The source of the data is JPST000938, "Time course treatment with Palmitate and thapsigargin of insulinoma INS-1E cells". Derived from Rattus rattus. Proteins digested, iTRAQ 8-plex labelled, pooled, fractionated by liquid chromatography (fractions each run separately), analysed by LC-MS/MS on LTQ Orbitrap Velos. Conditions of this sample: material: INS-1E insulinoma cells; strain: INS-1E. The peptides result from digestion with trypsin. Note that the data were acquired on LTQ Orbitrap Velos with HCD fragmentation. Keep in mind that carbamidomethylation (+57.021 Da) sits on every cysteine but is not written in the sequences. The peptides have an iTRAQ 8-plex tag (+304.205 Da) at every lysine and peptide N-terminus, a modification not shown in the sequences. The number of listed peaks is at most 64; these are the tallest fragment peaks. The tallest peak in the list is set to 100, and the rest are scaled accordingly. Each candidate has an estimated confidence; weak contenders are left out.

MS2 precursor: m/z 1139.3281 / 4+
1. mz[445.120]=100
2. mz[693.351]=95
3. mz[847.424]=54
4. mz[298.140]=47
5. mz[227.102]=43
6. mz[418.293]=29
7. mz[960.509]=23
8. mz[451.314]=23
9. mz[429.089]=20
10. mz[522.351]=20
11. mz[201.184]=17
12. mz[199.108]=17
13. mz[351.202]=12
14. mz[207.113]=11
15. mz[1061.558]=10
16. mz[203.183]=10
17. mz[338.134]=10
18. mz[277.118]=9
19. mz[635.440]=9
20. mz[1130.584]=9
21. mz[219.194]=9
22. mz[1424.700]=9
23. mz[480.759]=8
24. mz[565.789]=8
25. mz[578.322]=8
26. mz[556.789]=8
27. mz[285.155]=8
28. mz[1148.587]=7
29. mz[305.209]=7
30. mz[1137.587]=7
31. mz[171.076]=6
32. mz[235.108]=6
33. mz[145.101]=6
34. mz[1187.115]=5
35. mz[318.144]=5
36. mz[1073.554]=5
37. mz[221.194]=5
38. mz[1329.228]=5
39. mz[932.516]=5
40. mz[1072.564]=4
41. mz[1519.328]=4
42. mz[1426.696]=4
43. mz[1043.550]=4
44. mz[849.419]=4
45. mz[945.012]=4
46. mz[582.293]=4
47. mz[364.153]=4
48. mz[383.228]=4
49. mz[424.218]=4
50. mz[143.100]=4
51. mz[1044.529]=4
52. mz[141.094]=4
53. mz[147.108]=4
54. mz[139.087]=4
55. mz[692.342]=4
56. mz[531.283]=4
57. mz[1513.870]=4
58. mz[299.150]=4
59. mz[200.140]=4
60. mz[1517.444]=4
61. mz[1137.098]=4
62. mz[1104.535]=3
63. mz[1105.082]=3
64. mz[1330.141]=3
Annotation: 693.351 -> b3, 847.424 -> b5, 298.140 -> PEA internal, 418.293 -> b1, 960.509 -> b6, 451.314 -> y1, 522.351 -> y2, 1061.558 -> b7, 635.440 -> y3, 1130.584 -> b8-H2O, 1424.700 -> b10, 578.322 -> b2, 285.155 -> LGN internal, 1148.587 -> b8, 305.209 -> cleaved tag, 932.516 -> a6, 1072.564 -> y15-CH4SO²⁺, 1043.550 -> b7-H2O, 945.012 -> y12²⁺, 582.293 -> PEALGN internal, 364.153 -> SFE internal, 1104.535 -> y15²⁺
Peptide matches:
1. ICDPGLTSFEPEALGNLVEGM[Oxidation]DFHRFYFENLLAK (90%)
Modified residues: oxidation on M21
Theoretical neutral mass: 4553.2861 Da
Bonds covered: 13 of 33
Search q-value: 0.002
Source protein: Calcium/calmodulin-dependent protein kinase type II subunit beta (Camk2b, P08413)